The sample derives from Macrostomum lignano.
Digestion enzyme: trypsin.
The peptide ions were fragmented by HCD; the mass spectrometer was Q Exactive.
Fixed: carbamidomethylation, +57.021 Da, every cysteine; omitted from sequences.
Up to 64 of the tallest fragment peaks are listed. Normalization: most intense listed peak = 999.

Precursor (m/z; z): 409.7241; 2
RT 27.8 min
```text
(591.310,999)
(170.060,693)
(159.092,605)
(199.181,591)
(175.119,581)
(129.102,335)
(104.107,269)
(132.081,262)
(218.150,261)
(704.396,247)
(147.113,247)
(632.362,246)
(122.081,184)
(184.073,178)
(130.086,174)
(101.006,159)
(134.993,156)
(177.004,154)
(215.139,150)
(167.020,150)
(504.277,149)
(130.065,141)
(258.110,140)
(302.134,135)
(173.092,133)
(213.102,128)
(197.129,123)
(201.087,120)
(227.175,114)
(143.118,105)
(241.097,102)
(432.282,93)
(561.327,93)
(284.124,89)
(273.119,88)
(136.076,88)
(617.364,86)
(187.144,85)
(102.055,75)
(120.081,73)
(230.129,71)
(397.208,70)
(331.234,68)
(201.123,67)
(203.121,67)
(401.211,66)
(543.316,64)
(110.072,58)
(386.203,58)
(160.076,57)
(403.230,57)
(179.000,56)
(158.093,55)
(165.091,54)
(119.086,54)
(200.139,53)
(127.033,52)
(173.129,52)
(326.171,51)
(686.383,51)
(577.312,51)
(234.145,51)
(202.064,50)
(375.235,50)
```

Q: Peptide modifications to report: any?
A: No modification to report.

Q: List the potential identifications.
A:
#1 WAETIAK, probability 99%

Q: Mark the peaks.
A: 102.055 imm E; 129.102 y1-H2O; 130.086 y1-NH3; 147.113 y1; 159.092 imm W; 200.139 y2-H2O; 201.123 y2-NH3; 218.150 y2; 230.129 a2; 284.124 internal-AET-H2O; 302.134 internal-AET; 331.234 y3; 401.211 prec-NH3^2+; 432.282 y4; 543.316 y5-H2O; 561.327 y5; 632.362 y6